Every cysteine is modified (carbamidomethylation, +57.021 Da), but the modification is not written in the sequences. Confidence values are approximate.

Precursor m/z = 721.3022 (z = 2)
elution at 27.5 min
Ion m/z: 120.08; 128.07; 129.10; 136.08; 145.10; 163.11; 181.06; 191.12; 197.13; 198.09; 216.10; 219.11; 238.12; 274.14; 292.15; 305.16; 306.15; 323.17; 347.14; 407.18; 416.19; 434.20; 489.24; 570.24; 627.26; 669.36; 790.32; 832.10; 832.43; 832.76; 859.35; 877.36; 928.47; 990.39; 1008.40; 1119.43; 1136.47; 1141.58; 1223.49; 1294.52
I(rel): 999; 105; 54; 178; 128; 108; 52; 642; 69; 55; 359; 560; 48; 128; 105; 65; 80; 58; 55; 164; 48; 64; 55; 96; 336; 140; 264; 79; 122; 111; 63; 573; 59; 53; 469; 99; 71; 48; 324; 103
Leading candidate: FASQM[Oxidation]SYGYDEK
Match probability: 0.70
Lower-ranked matches: n/a
Explained peaks: imm(F) (120.08); y1-H2O (129.10); imm(Y) (136.08); a2 (191.12); int(SQ-H2O) (198.09); int(SQ) (216.10); b2 (219.11); b3 (306.15); b4-H2O (416.19); b4 (434.20); y8-H2O (990.39); y8 (1008.40); y9-NH3 (1119.43); y9 (1136.47); y10 (1223.49); y11 (1294.52)

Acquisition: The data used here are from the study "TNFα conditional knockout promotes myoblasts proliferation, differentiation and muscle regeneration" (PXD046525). The sample comes from Mus musculus. Conditions of this sample: material: primary myoblasts; genotype: floxed control (Tnf flox); time: 2 days differentiation; extract: nuclear protein fraction. The digesting enzyme was trypsin. Instrument: Orbitrap Exploris 480, HCD.